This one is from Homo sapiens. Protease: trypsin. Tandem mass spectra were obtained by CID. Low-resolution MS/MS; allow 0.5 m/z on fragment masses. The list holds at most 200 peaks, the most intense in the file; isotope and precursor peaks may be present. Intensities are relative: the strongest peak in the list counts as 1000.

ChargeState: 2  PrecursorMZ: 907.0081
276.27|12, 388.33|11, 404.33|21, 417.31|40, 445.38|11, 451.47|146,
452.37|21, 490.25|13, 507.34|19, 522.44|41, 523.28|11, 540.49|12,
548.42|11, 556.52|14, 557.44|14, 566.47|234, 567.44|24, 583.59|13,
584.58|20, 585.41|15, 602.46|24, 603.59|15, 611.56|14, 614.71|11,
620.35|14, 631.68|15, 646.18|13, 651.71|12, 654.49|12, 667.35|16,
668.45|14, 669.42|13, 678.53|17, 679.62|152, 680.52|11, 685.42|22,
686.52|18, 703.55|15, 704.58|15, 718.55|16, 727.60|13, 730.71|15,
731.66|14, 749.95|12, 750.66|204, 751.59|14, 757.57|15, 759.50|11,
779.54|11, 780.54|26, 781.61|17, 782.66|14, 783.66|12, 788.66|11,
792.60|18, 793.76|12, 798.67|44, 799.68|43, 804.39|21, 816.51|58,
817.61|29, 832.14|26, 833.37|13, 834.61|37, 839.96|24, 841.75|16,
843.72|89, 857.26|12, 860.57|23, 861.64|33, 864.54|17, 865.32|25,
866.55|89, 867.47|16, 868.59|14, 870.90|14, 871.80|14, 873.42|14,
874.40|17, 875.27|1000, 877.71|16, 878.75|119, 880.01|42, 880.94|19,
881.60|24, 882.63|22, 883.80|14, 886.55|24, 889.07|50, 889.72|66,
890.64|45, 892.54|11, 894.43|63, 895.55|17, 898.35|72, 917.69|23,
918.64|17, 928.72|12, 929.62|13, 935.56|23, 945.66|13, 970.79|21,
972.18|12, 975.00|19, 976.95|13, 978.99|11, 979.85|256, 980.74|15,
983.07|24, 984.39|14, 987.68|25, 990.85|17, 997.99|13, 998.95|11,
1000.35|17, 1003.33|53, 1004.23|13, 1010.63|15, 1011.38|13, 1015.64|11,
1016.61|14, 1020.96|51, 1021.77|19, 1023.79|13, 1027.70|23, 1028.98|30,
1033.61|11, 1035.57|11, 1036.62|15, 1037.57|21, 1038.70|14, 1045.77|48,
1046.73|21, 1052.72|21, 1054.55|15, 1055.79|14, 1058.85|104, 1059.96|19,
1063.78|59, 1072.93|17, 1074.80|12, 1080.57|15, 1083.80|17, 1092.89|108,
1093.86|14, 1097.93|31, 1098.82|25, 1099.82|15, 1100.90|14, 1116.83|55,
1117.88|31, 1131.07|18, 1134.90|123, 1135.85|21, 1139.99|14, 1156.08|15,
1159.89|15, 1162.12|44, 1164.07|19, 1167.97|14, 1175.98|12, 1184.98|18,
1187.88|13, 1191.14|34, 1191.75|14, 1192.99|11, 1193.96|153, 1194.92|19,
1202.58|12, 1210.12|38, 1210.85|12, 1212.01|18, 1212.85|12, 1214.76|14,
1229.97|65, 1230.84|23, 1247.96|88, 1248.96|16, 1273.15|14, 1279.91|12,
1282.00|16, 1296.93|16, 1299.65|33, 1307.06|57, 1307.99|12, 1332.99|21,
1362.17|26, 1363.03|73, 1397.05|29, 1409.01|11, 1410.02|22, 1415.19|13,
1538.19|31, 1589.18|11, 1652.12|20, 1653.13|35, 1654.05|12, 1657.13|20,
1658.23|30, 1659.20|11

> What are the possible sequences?
STGNFLTLTQAIDK[TMTpro] [99%]

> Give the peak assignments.
  979.85 y6
  566.47 y2
  750.66 y4
  1193.96 y8
  679.62 y3
  451.47 y1
  1134.90 b11
  878.75 y5
  1092.89 y7
  1247.96 b12
  1363.03 b13
  898.35 precursor-H2O++
  1229.97 b12-H2O
  1063.78 b10
  1307.06 y9
  1116.83 b11-H2O
  1045.77 b10-H2O
  834.61 b8
  861.64 y5-NH3
  567.44 y2 13C
  602.46 b6-H2O
  917.69 b9-H2O
  935.56 b9
  1135.85 b11 13C
  452.37 y1 13C
  1194.92 y8 13C
  1248.96 b12 13C
  980.74 y6 13C
  1093.86 y7 13C
  751.59 y4 13C
  1307.99 y9 13C
  680.52 y3 13C

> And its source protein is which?
Leucine--tRNA ligase, cytoplasmic (LARS1, Q9P2J5), residues 720 to 733.

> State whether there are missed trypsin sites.
It has none.